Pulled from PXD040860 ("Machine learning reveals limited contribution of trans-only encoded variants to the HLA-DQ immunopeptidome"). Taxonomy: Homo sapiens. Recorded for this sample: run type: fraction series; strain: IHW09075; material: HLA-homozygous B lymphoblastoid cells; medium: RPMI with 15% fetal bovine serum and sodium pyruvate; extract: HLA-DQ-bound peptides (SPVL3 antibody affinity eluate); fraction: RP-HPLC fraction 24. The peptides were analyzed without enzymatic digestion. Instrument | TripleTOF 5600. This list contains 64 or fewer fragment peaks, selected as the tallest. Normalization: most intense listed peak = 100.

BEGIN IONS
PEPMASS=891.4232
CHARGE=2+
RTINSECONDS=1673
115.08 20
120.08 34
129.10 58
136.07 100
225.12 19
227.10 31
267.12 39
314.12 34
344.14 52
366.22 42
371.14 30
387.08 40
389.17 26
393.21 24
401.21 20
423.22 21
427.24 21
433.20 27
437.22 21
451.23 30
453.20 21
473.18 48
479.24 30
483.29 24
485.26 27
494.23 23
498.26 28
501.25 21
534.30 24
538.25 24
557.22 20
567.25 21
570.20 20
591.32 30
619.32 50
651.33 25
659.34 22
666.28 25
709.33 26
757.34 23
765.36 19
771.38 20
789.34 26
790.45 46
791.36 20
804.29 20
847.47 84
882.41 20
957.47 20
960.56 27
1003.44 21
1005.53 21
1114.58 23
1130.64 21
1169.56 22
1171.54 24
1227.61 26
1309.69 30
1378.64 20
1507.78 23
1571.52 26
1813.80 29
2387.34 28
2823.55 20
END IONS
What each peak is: 366.22 [y3 +HPL], 790.45 [y7], 847.47 [y8 +G], 960.56 [y9 +I], 1309.69 [y12 +DSM[Oxidation]], 344.14 [b3 +DDL], 473.18 [b4 +E], 1130.64 [y11-64], 570.20 [b5-18], 804.29 [b7-18], 882.41 [parent-18(2+)]
Putative peptide: DDLEDSM[Oxidation]IGPEVVHPL (probable)
PTMs: oxidation on M7; Molecular formula: C76H120N18O29S; Calculated mass: 1780.8189 Da; Mass error: +7.2 ppm; Matched intensity: 22%; Cleavages seen: 6 of 15; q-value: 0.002; Source protein: Syndecan-4 (SDC4, P31431); Species: Homo sapiens; Precursor neutral mass: 1780.832 Da